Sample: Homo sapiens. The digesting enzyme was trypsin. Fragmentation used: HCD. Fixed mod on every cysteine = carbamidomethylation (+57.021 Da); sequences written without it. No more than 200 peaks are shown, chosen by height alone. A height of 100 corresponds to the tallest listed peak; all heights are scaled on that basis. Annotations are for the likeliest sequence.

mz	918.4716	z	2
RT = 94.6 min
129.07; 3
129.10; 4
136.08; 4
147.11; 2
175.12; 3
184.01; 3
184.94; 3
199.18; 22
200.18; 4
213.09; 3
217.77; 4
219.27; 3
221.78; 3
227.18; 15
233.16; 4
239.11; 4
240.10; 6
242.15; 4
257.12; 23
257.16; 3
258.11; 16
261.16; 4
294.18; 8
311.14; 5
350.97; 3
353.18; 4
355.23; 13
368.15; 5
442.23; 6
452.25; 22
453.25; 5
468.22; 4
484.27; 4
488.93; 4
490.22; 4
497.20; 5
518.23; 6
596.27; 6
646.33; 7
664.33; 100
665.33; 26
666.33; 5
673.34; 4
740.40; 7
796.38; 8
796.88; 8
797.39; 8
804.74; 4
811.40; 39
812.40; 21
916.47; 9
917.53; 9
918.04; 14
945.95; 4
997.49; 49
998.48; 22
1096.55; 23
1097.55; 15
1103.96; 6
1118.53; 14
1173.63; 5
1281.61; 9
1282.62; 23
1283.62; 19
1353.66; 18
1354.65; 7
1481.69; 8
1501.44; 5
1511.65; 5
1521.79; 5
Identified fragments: y1 at 147.11 | y2 at 294.18 | y4 at 452.25 | y6 at 664.33 | y7 at 811.40 | y8 at 997.49 | y9 at 1096.55 | y11 at 1282.62 | y12 at 1353.66 | y13 at 1481.69 | b2 at 227.18 | b3 at 355.23 | b7 at 740.40 | y1-H2O at 129.10 | y14-H2O 2+ at 796.38 | a2 at 199.18 | internal AG at 129.07 | internal PD at 213.09 | internal IQ at 242.15 | internal QQ at 257.12 | internal AGQ[Deamidated] at 258.11 | internal PDSAF at 518.23 | a2 13C at 200.18 | y4 13C at 453.25 | y6 13C at 665.33 | y6 13C2 at 666.33 | y14-H2O 2+ 13C at 796.88 | y14-H2O 2+ 13C2 at 797.39 | y7 13C at 812.40 | y8 13C at 998.48 | y9 13C at 1097.55 | y11 13C at 1283.62 | y12 13C at 1354.65
Rank 1: IIQQAGQ[Deamidated]VWFPDSAFK, 98%
Mods: deamidation on Q7; Theoretical neutral mass: 1834.9254 Da; Bond coverage: 11 of 15; Species: Homo sapiens